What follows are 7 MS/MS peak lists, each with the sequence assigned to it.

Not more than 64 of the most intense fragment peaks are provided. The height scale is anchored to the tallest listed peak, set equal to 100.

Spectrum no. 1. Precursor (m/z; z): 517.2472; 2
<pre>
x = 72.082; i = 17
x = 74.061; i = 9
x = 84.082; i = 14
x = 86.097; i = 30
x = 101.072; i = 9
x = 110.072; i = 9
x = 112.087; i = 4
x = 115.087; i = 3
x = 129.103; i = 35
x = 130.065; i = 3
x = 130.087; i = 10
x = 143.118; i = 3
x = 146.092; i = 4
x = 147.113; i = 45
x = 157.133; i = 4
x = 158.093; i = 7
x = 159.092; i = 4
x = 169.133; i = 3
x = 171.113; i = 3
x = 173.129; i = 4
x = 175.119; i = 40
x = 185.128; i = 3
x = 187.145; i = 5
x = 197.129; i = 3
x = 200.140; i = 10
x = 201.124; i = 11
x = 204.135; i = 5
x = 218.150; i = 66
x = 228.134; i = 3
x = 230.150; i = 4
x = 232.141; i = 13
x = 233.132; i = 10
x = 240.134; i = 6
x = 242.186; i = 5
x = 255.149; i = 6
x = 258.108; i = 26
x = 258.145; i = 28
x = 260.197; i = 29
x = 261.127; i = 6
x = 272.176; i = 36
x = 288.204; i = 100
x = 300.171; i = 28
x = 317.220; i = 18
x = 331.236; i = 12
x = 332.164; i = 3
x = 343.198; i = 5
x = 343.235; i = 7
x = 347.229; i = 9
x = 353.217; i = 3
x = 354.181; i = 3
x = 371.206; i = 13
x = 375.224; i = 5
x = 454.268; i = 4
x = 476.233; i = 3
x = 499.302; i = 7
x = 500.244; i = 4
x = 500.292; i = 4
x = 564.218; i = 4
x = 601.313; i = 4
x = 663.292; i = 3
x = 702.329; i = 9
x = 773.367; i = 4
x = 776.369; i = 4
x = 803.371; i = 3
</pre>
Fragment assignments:
84.082,imm. K-NH3
86.097,imm. L/I
129.103,y1-H2O
130.087,y1-NH3
147.113,y1
197.129,b2-CH4SO
233.132,a2
258.145,y2-H2O
261.127,b2
332.164,b3
476.233,y4
702.329,y6
773.367,y7
Peptide candidates: {"M(ox)LAPEAEEK": "high"}

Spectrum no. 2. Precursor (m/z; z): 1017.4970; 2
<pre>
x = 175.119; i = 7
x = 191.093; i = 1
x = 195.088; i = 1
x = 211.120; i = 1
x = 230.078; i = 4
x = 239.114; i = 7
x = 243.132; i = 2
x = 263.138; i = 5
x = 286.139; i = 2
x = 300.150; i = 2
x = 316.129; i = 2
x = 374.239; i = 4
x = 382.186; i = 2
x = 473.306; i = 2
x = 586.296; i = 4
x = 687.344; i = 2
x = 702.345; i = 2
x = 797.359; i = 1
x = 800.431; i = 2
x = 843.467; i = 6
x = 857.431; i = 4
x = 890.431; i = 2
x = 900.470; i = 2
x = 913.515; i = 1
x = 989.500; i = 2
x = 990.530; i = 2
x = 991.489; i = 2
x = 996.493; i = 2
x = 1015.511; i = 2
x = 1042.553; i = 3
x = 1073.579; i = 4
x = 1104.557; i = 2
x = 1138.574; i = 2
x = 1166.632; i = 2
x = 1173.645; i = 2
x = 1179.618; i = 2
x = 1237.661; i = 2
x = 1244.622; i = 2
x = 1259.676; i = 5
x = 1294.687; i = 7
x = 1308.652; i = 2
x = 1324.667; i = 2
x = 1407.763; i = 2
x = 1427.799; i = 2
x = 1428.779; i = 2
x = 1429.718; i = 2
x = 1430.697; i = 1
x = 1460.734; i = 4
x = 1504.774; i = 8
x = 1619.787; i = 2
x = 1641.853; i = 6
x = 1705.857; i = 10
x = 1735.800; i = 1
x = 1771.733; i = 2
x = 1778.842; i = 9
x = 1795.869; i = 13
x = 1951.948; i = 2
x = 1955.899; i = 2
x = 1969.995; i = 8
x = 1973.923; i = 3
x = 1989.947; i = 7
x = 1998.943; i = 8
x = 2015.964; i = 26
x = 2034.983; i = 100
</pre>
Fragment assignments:
175.119,y1
316.129,b2
586.296,y6
687.344,y7
800.431,y8
913.515,y9
1042.553,y10
1179.618,y11
1308.652,y12
1430.697,b12-H2O
1504.774,y14
1619.787,y15
Peptide candidates: {"WEVDPVEHEILTPAEGGR": "fairly high"}

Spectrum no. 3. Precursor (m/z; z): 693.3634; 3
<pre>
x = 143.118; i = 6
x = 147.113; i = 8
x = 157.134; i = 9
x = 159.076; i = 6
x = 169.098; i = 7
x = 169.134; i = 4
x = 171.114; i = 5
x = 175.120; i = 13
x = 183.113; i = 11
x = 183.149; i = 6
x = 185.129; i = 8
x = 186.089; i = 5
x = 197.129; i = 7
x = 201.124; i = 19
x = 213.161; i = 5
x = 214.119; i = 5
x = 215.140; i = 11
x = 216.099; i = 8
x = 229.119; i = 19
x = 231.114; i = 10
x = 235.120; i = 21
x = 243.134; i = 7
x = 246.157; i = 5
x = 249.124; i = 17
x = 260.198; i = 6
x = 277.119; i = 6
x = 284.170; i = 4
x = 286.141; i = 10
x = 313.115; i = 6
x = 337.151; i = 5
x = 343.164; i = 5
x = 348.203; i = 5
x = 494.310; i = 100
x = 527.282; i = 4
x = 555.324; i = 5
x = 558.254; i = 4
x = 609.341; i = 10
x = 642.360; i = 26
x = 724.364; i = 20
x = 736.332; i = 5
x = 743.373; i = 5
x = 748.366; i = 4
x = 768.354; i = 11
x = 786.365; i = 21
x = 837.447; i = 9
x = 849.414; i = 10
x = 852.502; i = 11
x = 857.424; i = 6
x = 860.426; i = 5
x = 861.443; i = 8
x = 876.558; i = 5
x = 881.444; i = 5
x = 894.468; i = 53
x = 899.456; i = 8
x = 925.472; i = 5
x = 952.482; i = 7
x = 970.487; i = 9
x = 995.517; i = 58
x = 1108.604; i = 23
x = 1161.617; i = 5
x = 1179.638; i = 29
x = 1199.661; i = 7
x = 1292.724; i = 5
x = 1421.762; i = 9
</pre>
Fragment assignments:
143.118,internal-GL-CO
147.113,y1
157.134,internal-IA-CO
159.076,internal-SA
171.114,internal-GL
185.129,internal-IA
186.089,internal-AGG
197.129,internal-LT-H2O
201.124,a2
214.119,internal-GGV
215.140,internal-LT
216.099,internal-GSA
229.119,b2
235.120,internal-PH
243.134,internal-EI
260.198,y2
286.141,b3
343.164,internal-GGVE
348.203,internal-PHI
494.310,y4
558.254,b7
609.341,y5
724.364,y6
768.354,b9-H2O
786.365,b9
837.447,y7
881.444,b10-H2O
894.468,y8
899.456,b10
952.482,b11-H2O
970.487,b11
995.517,y9
1108.604,y10
1179.638,y11
1292.724,y12
1421.762,y13
Peptide candidates: {"LDGSAGGVEIALTGLDDPHIK": "high"}

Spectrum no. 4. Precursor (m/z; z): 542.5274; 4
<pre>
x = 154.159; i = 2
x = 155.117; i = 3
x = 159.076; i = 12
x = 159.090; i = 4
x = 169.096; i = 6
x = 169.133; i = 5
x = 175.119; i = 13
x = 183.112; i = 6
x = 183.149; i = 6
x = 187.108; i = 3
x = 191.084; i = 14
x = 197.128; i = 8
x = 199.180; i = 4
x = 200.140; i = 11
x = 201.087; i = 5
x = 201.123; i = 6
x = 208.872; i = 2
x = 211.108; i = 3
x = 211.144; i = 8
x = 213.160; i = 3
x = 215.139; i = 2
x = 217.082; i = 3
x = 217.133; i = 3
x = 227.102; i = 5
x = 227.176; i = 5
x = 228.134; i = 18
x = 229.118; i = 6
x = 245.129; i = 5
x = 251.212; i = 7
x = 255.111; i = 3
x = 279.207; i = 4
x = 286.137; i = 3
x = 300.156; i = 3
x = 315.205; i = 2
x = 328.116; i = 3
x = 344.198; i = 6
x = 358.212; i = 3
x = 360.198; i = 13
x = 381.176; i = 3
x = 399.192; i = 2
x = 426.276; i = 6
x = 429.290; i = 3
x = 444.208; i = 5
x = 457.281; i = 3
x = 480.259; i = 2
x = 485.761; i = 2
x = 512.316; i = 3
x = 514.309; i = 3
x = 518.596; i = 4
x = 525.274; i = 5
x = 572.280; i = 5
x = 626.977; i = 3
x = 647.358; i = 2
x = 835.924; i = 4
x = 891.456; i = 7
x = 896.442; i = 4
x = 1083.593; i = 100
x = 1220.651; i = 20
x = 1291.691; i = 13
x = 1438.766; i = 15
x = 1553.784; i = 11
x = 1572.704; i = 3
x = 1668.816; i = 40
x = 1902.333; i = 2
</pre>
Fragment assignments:
159.076,b2
175.119,y1
199.180,internal-LI-CO
200.140,internal-LN-CO
201.123,internal-LD-CO
227.176,internal-LI
228.134,internal-LN
229.118,internal-LD
360.198,y4
480.259,y13^3+
485.761,y9^2+
518.596,y14^3+
572.280,y6
891.456,y16^2+
1083.593,y10
1220.651,y11
1291.691,y12
1438.766,y13
1553.784,y14
1668.816,y15
Peptide candidates: {"SALNLDDFAHLIERPDGGAR": "high"}

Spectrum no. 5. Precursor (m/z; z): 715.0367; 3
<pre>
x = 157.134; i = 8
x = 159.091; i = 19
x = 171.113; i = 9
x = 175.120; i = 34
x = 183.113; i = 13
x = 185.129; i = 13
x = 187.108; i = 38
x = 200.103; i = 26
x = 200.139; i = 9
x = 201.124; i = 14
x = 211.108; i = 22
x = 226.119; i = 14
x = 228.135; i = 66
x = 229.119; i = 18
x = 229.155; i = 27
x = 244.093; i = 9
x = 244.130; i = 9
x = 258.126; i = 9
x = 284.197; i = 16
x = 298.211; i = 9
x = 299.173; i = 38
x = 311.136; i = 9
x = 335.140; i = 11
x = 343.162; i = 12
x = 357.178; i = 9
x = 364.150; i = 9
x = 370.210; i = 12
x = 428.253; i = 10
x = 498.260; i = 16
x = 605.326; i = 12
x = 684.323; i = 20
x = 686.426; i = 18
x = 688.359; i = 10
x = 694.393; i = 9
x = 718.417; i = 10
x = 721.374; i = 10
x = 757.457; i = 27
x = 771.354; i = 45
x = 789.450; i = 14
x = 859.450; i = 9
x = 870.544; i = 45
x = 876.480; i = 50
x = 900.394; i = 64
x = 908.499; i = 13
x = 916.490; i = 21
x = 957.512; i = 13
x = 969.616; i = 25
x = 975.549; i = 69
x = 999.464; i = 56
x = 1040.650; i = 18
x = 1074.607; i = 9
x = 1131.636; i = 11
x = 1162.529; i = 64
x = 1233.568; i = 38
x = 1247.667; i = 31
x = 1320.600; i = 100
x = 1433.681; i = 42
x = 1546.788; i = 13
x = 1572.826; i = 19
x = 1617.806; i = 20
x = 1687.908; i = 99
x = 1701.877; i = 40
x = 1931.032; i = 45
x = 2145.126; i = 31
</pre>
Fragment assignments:
157.134,internal-AL-CO
159.091,imm. W
171.113,internal-VA
175.120,y1
183.113,internal-LS-H2O
185.129,internal-AL
200.103,internal-QA
200.139,a2
201.124,internal-LS
211.108,b2-NH3
228.135,b2
229.119,internal-VE
284.197,internal-VAL
298.211,internal-ALL
299.173,b3
370.210,internal-AQVA
498.260,y3
684.323,y5
771.354,y6
900.394,y7
999.464,y8
1162.529,y9
1233.568,y10
1320.600,y11
1433.681,y12
1617.806,y14
Peptide candidates: {"VQAQVALLSAYVESGEWHR": "high"}

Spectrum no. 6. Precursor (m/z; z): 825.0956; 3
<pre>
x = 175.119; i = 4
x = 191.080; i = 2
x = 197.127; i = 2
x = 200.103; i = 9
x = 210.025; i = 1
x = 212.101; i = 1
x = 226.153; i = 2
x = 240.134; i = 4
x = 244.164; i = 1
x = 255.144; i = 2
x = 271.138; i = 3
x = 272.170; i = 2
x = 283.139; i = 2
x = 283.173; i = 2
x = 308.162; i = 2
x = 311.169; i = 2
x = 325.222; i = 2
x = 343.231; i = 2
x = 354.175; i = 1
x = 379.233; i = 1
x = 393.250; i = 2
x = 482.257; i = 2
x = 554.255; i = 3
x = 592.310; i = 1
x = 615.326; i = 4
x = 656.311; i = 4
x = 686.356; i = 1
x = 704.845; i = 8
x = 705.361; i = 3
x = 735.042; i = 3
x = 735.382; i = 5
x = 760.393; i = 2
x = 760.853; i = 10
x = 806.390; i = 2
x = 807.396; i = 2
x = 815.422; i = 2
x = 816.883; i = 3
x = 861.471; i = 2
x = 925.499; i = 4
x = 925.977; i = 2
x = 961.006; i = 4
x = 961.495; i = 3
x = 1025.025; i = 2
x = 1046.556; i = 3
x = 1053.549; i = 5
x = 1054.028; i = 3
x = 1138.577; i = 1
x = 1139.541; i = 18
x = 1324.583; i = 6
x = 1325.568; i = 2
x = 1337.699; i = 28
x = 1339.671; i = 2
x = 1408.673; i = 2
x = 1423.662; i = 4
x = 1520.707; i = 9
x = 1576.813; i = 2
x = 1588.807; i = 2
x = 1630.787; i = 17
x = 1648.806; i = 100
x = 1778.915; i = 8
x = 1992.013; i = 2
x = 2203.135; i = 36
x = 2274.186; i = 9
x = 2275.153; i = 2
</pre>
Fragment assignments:
175.119,y1
200.103,b2
212.101,internal-PGG
240.134,internal-AAP
271.138,b3
283.139,internal-APGG
308.162,y7^2+
354.175,internal-QAPG
615.326,y7
686.356,y8
815.422,b20^2+
861.471,y20^2+
925.499,y22^2+
961.006,y23^2+
1025.025,y25^2+
1053.549,y26^2+
1778.915,y21
1992.013,y24
2203.135,y27
2274.186,y28
Peptide candidates: {"AQAPGGAAAGLRPVSGPGGGSAAPGAGTGR": "fairly high"}

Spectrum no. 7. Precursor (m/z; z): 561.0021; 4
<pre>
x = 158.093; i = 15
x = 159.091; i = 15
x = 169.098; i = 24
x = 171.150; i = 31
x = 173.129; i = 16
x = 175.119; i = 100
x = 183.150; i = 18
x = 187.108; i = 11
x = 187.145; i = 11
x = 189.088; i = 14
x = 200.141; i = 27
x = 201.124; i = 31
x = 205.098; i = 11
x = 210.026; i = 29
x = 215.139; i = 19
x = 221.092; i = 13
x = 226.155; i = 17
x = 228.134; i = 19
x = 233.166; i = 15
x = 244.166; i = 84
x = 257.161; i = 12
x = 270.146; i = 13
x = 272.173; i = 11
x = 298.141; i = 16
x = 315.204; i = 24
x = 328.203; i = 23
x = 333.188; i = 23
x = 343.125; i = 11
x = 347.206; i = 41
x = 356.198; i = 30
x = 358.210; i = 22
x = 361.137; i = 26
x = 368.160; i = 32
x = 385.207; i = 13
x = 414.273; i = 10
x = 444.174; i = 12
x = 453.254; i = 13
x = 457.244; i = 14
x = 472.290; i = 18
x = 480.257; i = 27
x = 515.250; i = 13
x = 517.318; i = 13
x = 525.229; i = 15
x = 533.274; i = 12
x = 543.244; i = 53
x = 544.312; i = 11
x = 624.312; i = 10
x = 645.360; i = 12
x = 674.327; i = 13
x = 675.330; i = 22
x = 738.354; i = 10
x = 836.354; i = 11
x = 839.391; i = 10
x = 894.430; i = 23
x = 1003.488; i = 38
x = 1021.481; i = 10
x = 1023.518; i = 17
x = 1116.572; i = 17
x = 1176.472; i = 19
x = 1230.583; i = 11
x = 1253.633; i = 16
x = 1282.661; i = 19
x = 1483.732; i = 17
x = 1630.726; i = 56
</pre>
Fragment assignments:
158.093,y1-NH3
175.119,y1
333.188,y3
444.174,b7-H2O^2+
480.257,y4
533.274,y10^2+
624.312,y6
738.354,y7
836.354,y8-NH3
1176.472,b10
Peptide candidates: {"MENETHYAEAVIDNGSFGTR": "fairly high"}

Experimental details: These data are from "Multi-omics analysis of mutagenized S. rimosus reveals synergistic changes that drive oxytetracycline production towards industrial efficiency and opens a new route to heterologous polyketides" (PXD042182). This one is from Streptomyces rimosus subsp. rimosus. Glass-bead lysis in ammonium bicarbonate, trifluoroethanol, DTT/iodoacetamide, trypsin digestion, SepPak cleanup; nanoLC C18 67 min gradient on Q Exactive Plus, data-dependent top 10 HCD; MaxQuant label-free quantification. Proteolysis was carried out with trypsin. Multiply charged fragments may be listed at their singly charged m/z, since the data were charge-deconvoluted.